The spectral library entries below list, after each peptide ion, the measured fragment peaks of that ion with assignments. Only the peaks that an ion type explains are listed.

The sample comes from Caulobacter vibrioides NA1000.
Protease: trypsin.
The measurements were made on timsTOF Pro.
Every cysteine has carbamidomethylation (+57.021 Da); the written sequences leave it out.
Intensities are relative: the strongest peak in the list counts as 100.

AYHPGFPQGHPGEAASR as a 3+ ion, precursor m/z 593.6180
(235.115 10%) <b4++>
(301.127 5%) <YH internal>
(344.169 14%) <y7++>
(354.157 10%) <b3-H2O>
(372.167 35%) <b3>
(420.198 8%) <PQGH internal>
(449.717 8%) <b8++>
(515.583 12%) <y15+++>
(533.264 17%) <y5>
(590.291 8%) <y6>
(627.306 18%) <y12++>
(655.813 8%) <y13++>
(687.344 73%) <y7>
(772.865 10%) <y15++>
(881.423 12%) <y9>
(955.440 10%) <b9>
(1009.473 7%) <y10>
(1106.542 50%) <y11>
(1407.677 100%) <y14>
(1526.741 23%) <y15-H2O>
(1778.834 86%) <prec>
Posterior probability: 99%